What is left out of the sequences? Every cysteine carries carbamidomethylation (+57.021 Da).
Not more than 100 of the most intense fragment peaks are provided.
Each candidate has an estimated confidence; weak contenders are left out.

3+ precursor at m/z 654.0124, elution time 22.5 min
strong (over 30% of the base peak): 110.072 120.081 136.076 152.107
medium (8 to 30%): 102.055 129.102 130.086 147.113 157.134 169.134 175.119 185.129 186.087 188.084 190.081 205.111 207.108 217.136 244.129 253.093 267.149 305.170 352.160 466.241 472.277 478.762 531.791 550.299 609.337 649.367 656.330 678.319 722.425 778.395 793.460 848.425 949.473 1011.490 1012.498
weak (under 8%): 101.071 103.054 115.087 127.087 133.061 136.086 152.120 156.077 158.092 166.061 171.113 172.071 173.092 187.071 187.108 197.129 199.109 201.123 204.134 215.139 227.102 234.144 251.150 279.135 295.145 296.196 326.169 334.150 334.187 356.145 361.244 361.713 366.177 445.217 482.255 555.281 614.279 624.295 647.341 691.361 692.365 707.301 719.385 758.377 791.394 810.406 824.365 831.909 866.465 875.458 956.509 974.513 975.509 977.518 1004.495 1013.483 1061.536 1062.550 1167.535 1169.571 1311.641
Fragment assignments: 147.11 [y1 +K], 472.28 [y3 +K[Crotonyl]E], 609.34 [y4 +H], 305.17 [y4++], 722.43 [y5 +I], 361.71 [y5++], 793.46 [y6 +A], 956.51 [y7 +Y], 478.76 [y7++], 1311.64 [y10 +PEE], 656.33 [y10++], 831.91 [y13++ +HDV], 185.13 [b2 +AL], 550.30 [b5 +IHD], 649.37 [b6 +V], 875.46 [b8 +PE], 1004.50 [b9 +E], 129.10 [y1-H2O], 130.09 [y1-NH3], 157.13 [a2], 326.17 [internal VPE], 352.16 [internal HDV], 356.15 [internal PEE], 366.18 [internal IHD], 102.06 [immonium E], 110.07 [immonium H], 136.08 [immonium Y]
Ranked matches: {"ALIHDVPEEYAIHK[Crotonyl]EK": "confident, 99%"}
Explained intensity: 36% | From protein: D-alanyl-D-alanine carboxypeptidase DacC (dacC, P08506) | Location: 193-208 | Species: Escherichia coli | Measured neutral mass: 1959.015 Da | Residues whose order the peaks leave open: A1-L2, H4-D5, P7-E8, K14-E15

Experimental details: Species: Escherichia coli. The sample: material: whole-cell protein; genotype: wild type; extract: crotonyl-lysine peptide enrichment. Peptides were generated by digestion with trypsin. The instrument was Q Exactive, and the fragmentation method was HCD.